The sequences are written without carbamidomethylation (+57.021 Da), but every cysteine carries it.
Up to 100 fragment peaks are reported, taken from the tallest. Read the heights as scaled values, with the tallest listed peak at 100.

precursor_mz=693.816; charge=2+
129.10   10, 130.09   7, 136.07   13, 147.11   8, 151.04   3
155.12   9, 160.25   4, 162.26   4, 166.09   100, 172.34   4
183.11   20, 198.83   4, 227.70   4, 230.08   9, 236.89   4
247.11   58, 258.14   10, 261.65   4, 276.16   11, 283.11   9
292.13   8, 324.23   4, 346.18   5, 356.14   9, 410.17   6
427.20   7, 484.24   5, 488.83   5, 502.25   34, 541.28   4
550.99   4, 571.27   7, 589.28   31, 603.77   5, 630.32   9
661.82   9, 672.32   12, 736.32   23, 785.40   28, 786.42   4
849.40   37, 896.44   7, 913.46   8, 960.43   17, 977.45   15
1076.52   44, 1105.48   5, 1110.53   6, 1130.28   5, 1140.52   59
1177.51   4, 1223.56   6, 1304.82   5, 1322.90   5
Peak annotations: 147.11 is y1 +K; 276.16 is y2 +E; 502.25 is y4 +PE; 589.28 is y5 +S; 736.32 is y6 +M[Oxidation]; 849.40 is y7 +L; 977.45 is y8 +Q; 1140.52 is y9 +Y; 247.11 is b2 +VM[Oxidation]; 410.17 is b3 +Y; 129.10 is y1-18; 130.09 is y1-17; 258.14 is y2-18; 484.24 is y4-18; 571.27 is y5-18; 672.32 is y6-64; 785.40 is y7-64; 913.46 is y8-64; 960.43 is y8-17; 1076.52 is y9-64; 1223.56 is y10-64; 183.11 is b2-64; 346.18 is b3-64; 661.82 is parent-64^2+; 292.13 is int(YQ); 356.14 is int(PEE); 136.07 is imm Y
Top candidate: VM[Oxidation]YQLM[Oxidation]SPEEK 99%
Molecular formula: C59H95N13O21S2
Bond coverage: 8 of 10
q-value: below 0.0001
Protein: Cytochrome c, class I (Fjoh_2538, A5FGW1)
Species: Flavobacterium johnsoniae
Measured neutral mass: 1385.617 Da
Residues whose order the peaks leave open: V1-M2, P8-E9

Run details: This one is from Flavobacterium johnsoniae UW101. Sample details: strain: UW101; extract: SDS-PAGE gel bands, trypsin digest. Digestion was done with trypsin. MS used: Orbitrap Fusion Lumos.